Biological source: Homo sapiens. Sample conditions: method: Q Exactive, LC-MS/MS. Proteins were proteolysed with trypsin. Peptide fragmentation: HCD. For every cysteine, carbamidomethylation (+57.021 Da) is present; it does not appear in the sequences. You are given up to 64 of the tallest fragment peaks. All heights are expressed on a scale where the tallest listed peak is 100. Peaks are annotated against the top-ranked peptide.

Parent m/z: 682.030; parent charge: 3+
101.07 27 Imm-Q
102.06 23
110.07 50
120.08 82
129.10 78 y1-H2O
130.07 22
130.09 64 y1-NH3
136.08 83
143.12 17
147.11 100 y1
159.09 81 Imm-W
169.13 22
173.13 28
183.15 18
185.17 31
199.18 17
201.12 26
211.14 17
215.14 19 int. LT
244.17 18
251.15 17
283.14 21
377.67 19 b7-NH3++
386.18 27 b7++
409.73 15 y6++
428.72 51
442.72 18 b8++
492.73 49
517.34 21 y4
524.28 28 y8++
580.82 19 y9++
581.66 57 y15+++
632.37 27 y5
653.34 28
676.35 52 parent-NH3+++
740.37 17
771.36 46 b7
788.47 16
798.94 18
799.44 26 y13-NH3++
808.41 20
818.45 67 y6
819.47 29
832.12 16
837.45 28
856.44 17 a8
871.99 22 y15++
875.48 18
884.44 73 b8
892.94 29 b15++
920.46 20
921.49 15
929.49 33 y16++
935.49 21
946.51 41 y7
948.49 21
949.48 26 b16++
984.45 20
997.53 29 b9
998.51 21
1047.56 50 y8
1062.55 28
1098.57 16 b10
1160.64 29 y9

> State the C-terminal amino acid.
It is lysine (K).

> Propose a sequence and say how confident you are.
WDGARNAILTQWDRTLK
Chance of being right: 0.99